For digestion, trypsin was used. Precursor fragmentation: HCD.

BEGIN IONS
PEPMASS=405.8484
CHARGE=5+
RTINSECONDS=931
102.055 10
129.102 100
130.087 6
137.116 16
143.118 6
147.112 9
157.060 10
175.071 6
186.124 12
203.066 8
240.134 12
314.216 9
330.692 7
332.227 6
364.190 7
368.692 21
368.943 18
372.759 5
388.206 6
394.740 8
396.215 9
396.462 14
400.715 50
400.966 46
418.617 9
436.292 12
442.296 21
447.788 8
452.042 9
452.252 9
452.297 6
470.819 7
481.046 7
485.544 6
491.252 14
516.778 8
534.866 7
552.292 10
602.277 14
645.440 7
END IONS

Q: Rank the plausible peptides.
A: SDEKAAVAGKKPVVGKKGKK
P(correct): 0.99

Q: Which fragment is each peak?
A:
* 102.06 = immonium E
* 129.10 = y(1)-H2O
* 130.09 = y(1)-NH3
* 147.11 = y(1)
* 175.07 = a(2)
* 203.07 = b(2)
* 314.22 = y(9)^3
* 332.23 = y(3)
* 372.76 = y(7)^2
* 418.62 = y(12)^3
* 442.30 = y(13)^3
* 470.82 = y(9)^2
* 534.87 = y(10)^2
* 602.28 = b(6)
* 645.44 = y(6)